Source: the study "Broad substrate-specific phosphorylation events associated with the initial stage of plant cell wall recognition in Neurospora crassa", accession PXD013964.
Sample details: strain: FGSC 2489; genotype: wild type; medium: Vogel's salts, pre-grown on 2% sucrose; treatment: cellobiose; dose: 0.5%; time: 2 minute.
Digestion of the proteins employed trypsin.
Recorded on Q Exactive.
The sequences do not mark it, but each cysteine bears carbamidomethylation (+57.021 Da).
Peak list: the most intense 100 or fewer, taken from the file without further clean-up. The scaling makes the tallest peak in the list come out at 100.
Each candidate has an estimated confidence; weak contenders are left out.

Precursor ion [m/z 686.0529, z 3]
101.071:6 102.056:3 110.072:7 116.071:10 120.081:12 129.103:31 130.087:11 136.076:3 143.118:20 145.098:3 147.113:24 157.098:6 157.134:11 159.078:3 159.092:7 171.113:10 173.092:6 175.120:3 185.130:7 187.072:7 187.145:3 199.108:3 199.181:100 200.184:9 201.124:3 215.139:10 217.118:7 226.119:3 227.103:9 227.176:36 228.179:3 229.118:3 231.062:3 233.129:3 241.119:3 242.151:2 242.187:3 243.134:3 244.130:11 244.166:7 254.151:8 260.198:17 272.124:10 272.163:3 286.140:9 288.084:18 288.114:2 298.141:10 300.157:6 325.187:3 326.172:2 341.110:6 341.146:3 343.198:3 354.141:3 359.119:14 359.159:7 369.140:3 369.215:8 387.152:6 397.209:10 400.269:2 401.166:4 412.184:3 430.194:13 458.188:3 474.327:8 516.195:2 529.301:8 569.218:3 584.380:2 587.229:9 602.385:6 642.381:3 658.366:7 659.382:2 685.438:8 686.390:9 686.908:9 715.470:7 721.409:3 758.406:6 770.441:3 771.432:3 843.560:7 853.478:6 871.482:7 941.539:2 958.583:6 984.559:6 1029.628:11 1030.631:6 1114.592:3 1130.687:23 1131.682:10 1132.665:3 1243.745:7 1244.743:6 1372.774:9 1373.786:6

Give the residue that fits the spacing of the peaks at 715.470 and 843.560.
The match is lysine (K): gap 128.090, residue mass 128.095.

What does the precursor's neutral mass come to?
First m/z − 1.00728, then × 3: 2055.137 Da.

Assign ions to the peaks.
y1 +K (147.113), y2 +I (260.198), y3(2+) +I (187.145), y4 +T (474.327), y5 +Q (602.385), y6 +I (715.470), y7 +K (843.560), y8 +D (958.583), y9 +A (1029.628), y10 +T (1130.687), y11 +I (1243.745), b2 +IL (227.176), y1-18 (129.103), y1-17 (130.087), y2-18 (242.187), y5-18 (584.380), a2 (199.181), int. DGV (272.124), int. GVE (286.140), int. DDG (288.084), int. LAD (300.157), int. IQT-18 (325.187), int. IQT (343.198), int. ADDG (359.119), int. DDGV (387.152), int. DGVE (401.166), immonium Q (101.071), immonium E (102.056), a2+i (200.184), b2+i (228.179), y9+i (1030.631), y10+i (1131.682), y11+i (1244.743)

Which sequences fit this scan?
{"ILADDGVEITADKIQTIIK": 0.99}

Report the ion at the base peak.
Peak m/z 199.181 -> a2: the first 2 residues (IL), charge 1+, minus CO.

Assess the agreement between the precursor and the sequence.
Theoretical m/z 686.0561; mass error -4.6 ppm.

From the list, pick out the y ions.
y1, y2, y3, y4, y5, y6, y7, y8, y9, y10 and y11.